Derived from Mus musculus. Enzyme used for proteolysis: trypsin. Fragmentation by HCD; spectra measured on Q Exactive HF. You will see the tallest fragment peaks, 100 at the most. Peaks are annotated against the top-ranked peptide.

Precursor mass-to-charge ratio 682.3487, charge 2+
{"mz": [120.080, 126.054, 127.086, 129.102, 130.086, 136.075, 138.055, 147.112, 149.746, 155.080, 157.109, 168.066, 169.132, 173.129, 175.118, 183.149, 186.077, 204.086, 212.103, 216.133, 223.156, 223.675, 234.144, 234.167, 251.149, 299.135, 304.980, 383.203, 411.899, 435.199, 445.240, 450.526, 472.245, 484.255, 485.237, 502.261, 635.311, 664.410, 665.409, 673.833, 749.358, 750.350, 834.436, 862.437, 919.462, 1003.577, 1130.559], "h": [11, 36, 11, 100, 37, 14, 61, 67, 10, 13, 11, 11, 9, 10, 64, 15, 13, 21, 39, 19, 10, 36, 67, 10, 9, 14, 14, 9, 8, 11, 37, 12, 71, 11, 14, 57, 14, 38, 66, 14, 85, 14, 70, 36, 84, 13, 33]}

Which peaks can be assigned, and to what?
y1+ 147.112 | y2+ 234.144 | y4+ 445.240 | y5+ 502.261 | b4+ 472.245 | b5+ 635.311 | b6+ 749.358 | b7+ 862.437 | b8+ 919.462 | b10+ 1130.559 | y1-H2O+ 129.102 | y1-NH3+ 130.086 | y2-H2O+ 216.133 | y5-H2O+ 484.255 | y5-NH3+ 485.237 | parent-NH3++ 673.833 | internal-GP-CO 127.086 | internal-GP 155.080 | internal-PN 212.103 | internal-PNS 299.135 | imm. Y 136.075

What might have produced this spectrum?
1) RLSDYNIGPNSK, probability 0.99

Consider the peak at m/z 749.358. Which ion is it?
Peak m/z 749.358 -> b6+: the first 6 residues (RLSDYN), charge 1+.

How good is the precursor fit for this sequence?
We calculate m/z 682.3519, so the error is -4.6 ppm.

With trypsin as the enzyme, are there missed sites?
Cleavage was missed after R1, for a total of 1.

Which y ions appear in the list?
y1, y2, y4 and y5.